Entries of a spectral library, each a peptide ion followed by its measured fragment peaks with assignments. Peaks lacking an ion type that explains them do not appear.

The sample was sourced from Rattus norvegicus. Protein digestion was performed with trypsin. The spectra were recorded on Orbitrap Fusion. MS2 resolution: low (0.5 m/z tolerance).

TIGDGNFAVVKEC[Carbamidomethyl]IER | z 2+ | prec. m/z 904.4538
175.16|41 [y1];
187.16|100 [a2];
215.11|15 [b2];
272.09|13 [b3];
286.13|8 [y2-H2O];
304.22|9 [y2];
387.13|8 [b4];
399.30|12 [y3-H2O];
417.45|15 [y3];
426.15|7 [b5-H2O];
540.34|9 [b6-H2O];
559.23|7 [y4-H2O];
577.32|31 [y4];
626.10|9 [y10^2+];
687.34|9 [b7-H2O];
689.45|7 [y5-NH3];
706.39|30 [y5];
707.37|10 [y5 13C];
788.62|9 [y14-H2O^2+];
797.61|10 [y14^2+];
834.46|62 [y6];
835.41|14 [y6 13C];
933.51|74 [y7];
934.51|26 [y7 13C];
1015.57|7 [y8-NH3];
1032.62|64 [y8];
1033.64|20 [y8 13C];
1103.67|74 [y9];
1104.65|27 [y9 13C];
1250.74|24 [y10];
1251.72|14 [y10 13C];
1363.67|8 [a13];
1364.76|13 [y11]
Est. probability: 0.99